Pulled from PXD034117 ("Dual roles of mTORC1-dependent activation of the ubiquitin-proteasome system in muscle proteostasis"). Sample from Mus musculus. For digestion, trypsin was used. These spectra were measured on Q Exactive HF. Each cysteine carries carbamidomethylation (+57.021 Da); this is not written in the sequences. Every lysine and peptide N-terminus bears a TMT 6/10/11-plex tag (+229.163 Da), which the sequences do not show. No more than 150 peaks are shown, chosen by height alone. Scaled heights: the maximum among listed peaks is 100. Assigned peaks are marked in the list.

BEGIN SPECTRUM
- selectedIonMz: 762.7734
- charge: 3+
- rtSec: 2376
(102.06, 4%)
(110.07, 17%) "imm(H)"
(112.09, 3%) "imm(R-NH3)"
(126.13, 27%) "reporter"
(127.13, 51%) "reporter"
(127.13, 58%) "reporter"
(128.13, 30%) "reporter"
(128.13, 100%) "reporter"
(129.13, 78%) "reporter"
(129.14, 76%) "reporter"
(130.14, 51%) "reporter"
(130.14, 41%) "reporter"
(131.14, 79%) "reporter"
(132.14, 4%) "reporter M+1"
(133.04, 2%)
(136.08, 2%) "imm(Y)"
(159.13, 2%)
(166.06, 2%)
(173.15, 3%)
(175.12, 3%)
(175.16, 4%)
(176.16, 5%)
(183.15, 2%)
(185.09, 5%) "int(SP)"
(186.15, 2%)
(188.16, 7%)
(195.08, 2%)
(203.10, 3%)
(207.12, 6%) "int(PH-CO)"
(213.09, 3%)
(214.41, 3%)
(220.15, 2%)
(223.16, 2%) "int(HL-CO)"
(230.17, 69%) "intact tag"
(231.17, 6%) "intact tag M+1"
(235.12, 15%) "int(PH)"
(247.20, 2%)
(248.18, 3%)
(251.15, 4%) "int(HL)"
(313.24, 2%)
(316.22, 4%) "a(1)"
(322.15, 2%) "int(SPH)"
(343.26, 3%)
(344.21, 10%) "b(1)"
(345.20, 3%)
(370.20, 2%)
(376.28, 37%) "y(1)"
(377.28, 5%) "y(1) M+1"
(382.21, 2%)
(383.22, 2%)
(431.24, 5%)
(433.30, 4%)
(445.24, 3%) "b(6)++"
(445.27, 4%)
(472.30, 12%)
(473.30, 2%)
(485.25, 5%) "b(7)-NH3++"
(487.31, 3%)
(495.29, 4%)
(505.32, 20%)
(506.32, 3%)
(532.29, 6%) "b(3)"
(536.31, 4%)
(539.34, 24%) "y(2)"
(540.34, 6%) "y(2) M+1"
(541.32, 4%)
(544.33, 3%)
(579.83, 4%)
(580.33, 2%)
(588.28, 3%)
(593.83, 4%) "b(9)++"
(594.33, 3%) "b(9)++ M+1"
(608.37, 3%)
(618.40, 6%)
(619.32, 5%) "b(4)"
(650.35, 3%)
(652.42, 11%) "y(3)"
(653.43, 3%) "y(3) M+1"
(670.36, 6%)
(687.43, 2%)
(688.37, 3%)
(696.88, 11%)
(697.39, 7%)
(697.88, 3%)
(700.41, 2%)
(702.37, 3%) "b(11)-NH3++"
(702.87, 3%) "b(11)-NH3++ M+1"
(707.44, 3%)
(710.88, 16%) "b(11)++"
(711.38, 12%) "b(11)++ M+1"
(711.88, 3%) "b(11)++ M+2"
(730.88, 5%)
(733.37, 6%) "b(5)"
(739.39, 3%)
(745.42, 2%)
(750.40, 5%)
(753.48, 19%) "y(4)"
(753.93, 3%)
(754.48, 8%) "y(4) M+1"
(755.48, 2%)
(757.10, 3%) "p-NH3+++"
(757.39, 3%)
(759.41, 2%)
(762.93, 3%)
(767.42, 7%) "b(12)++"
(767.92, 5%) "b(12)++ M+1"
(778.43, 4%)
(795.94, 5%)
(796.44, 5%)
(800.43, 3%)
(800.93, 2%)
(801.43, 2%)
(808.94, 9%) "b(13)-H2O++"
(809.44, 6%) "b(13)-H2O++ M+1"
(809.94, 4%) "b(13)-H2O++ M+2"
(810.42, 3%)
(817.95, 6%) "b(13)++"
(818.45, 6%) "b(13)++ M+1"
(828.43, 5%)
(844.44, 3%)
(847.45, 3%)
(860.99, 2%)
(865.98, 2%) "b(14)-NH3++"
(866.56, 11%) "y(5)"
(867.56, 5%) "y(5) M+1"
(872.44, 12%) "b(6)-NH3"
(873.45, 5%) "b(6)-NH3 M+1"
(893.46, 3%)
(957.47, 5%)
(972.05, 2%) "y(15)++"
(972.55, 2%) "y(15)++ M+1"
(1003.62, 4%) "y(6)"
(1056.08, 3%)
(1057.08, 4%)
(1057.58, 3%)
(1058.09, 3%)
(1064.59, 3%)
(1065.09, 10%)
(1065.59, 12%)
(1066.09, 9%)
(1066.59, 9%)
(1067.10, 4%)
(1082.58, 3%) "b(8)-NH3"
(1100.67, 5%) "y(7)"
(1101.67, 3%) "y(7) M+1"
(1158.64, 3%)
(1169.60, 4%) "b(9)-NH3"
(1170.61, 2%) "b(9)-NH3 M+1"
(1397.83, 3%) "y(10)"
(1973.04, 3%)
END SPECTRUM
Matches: {"NTSSNRPLSPHLTIYK": "confident, 99%"}
Chemical formula: C96[13C]8H170N26[15N]2O29
Precursor error: +3.8 ppm
Share of listed intensity explained: 75%
Cleavages seen: 12 of 15
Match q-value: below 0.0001
Source protein: Succinate dehydrogenase cytochrome b560 subunit, mitochondrial (Sdhc, Q9CZB0)
Protein's organism: Mus musculus
Precursor neutral mass: 2285.298 Da
Order not shown by the fragments: T2-S3, P7-S9